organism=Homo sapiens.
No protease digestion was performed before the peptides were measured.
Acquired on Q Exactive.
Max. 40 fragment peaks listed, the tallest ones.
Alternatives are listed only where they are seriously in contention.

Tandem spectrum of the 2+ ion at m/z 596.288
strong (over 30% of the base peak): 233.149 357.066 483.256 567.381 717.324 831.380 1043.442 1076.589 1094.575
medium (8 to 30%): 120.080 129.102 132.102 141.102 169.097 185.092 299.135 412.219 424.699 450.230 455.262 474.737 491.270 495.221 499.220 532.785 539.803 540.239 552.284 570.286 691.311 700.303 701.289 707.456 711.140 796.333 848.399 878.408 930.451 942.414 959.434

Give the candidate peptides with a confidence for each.
APSNLSM[Oxidation]NQTL
Match probability: 99%

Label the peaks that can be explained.
  132.102 y1
  233.149 y2
  169.097 b2
  483.256 b5
  570.286 b6
  717.324 b7
  959.434 b9
  691.311 y6-18
  700.303 b7-17
  1043.442 b10-17
  141.102 a2
  455.262 a5
  185.092 internal PS
  299.135 internal PSN
  412.219 internal PSNL

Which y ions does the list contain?
y1 and y2.

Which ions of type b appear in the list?
b2, b5, b6, b7 and b9.

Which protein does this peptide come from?
WD repeat-containing protein 35 (WDR35, Q9P2L0), residues 57 to 67.

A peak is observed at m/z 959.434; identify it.
Ion: b9. m/z: 959.434. Corresponds to the first 9 residues (APSNLSMNQ), charge 1+.